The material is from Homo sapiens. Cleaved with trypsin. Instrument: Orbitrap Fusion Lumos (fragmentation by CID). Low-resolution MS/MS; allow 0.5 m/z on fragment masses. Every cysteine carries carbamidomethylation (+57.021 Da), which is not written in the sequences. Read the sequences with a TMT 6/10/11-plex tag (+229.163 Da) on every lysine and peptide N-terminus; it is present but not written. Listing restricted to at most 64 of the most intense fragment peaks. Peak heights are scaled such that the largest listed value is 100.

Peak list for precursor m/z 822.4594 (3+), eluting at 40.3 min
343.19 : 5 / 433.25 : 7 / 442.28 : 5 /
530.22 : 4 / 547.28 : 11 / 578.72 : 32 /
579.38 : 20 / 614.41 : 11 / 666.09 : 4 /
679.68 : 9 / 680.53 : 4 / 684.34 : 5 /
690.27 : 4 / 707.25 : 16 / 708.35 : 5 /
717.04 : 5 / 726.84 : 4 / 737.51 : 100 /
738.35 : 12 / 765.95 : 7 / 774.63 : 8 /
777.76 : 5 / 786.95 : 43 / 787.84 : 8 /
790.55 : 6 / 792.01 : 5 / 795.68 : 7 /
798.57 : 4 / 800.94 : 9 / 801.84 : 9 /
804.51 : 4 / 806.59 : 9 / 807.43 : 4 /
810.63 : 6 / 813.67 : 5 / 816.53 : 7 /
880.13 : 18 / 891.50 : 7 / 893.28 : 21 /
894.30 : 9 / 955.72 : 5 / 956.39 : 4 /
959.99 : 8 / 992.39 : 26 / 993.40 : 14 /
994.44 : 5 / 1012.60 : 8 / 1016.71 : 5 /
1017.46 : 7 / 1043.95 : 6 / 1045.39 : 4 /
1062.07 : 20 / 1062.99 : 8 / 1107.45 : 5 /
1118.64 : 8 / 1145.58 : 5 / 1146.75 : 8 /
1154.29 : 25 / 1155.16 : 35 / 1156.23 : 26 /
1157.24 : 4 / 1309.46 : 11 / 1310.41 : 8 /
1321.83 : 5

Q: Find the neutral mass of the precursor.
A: 2464.356 Da, from (m/z − 1.00728) × 3.

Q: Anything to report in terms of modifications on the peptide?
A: No, none.

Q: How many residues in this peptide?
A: It has 15 residues.

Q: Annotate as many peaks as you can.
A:
y2 +GK: 433.25
y3 +N: 547.28
y4 +C: 707.25
y5 +W: 893.28
y6 +V: 992.39
y7 +D: 1107.45
y9 +AM: 1309.46
y11²⁺ +KD: 891.50
y13²⁺ +LE: 1012.60
y14²⁺ +V: 1062.07
b1 +I: 343.19
b2 +V: 442.28
b4 +LE: 684.34
b6²⁺ +KD: 578.72
b7²⁺ +A: 614.41
b8²⁺ +M: 679.68
b9²⁺ +D: 737.51
b10²⁺ +V: 786.95
b11²⁺ +W: 880.13
b12²⁺ +C: 959.99
b14²⁺ +NG: 1045.39
y3-NH3: 530.22
y4-NH3: 690.27
y4 isotope: 708.35
y5 isotope: 894.30
y6 isotope: 993.40
y9 isotope: 1310.41

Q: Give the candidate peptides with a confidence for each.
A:
* IVLEKDAMDVWCNGK: high, 99%

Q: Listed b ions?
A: b1, b2, b4, b6, b7, b8, b9, b10, b11, b12 and b14.